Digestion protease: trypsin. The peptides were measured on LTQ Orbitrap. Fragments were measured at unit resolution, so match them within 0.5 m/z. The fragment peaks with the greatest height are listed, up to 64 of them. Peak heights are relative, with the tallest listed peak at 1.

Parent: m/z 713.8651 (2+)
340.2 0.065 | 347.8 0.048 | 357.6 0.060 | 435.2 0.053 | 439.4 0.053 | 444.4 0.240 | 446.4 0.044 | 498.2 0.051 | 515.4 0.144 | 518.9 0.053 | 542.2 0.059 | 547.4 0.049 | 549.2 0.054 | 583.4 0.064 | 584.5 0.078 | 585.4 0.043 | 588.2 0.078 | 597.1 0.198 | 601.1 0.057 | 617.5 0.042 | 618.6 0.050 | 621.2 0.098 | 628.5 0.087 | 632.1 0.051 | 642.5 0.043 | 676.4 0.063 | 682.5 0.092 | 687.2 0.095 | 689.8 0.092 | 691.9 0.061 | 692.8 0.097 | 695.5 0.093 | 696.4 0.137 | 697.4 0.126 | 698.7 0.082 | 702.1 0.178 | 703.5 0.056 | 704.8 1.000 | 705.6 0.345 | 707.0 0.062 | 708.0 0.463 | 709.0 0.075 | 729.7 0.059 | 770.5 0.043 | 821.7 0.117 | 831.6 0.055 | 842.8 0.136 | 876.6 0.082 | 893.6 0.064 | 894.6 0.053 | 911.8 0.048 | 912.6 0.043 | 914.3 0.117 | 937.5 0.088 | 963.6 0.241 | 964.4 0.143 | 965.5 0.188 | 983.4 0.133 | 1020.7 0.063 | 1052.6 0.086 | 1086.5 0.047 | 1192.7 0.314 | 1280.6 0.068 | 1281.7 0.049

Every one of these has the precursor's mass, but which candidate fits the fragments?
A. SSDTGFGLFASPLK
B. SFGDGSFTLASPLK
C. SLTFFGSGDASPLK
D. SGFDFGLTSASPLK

B - SFGDGSFTLASPLK. For the b and y ions, the match counts are 7 for A, 14 for B, 8 for C and 8 for D.

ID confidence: confident, 99%
Peak assignments: y(4) = 444.4; b(5)-18 = 446.4; y(5) = 515.4; y(12)^2 = 597.1; y(6) = 628.5; precursor-18^2 = 704.8; y(8) = 876.6; b(9) = 912.6; y(9) = 963.6; y(9) isotope = 964.4; b(10)-18 = 965.5; b(10) = 983.4; y(10) = 1020.7; b(11)-18 = 1052.6; y(12) = 1192.7; b(13) = 1280.6; b(13) isotope = 1281.7